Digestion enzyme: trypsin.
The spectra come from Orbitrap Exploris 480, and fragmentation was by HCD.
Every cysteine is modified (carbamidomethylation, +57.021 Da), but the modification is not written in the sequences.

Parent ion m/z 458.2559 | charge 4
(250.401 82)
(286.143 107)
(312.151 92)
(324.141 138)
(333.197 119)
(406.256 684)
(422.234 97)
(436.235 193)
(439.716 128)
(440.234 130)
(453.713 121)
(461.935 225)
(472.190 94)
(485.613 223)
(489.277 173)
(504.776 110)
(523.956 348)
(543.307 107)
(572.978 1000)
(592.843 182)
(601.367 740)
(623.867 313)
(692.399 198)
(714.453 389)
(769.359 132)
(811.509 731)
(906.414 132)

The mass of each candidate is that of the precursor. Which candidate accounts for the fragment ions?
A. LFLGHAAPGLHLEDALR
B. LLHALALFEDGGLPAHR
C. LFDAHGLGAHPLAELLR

Answer: C
Matching the b and y ions to the spectrum gives 3 for A, 1 for B and 10 for C.

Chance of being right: 99%
Fragment annotation: 572.978 = y16(3+); 601.367 = y5; 811.509 = y7; 406.256 = y7(2+); 714.453 = y6; 523.956 = y15(3+); 623.867 = y12(2+); 461.935 = y13(3+); 485.613 = y14(3+); 692.399 = y13(2+); 312.151 = b6-H2O(2+)